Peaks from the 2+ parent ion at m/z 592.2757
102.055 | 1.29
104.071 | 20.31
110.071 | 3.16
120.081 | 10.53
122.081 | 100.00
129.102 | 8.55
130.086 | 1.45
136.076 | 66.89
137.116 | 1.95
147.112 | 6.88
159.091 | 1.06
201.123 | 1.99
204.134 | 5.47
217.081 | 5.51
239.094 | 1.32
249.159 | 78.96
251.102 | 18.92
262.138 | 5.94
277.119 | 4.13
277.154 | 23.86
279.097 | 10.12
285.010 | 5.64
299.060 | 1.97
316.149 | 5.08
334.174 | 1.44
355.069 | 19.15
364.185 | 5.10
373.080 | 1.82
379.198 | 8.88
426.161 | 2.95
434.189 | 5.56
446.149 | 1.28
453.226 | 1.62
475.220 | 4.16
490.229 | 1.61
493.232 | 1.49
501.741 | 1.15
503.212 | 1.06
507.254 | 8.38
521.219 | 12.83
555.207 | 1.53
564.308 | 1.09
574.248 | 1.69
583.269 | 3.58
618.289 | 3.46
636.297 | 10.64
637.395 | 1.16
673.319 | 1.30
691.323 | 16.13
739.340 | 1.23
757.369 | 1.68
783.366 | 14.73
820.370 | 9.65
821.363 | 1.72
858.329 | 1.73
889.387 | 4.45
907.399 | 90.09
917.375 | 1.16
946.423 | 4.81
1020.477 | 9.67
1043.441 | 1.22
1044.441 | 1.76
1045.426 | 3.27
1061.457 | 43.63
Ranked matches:
- YLSEVASGDN[+0.9840]K | almost certain, 99%
Monoisotopic mass: 1182.5404 Da
Precursor error: -3.0 ppm
Explained intensity: 53%
Order not fixed by the main ion series: V5-A6, G8-D9
Peak assignments: 147.112 y1, 262.138 y2, 434.189 y4, 521.219 y5, 691.323 y7, 820.370 y8, 907.399 y9, 1020.477 y10, 277.154 b2, 364.185 b3, 493.232 b4, 129.102 y1-H2O, 130.086 y1-NH3, 503.212 y5-H2O, 574.248 y6-H2O, 673.319 y7-H2O, 889.387 y9-H2O, 501.741 y10-H2O²⁺, 475.220 b4-H2O, 249.159 a2, 583.269 prec-H2O²⁺, 201.123 internal-LS, 217.081 internal-SE, 316.149 internal-SEV, 102.055 immonium E, 136.076 immonium Y

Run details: Material from Homo sapiens was analysed. The proteins underwent trypsin digestion. Dissociation method: HCD.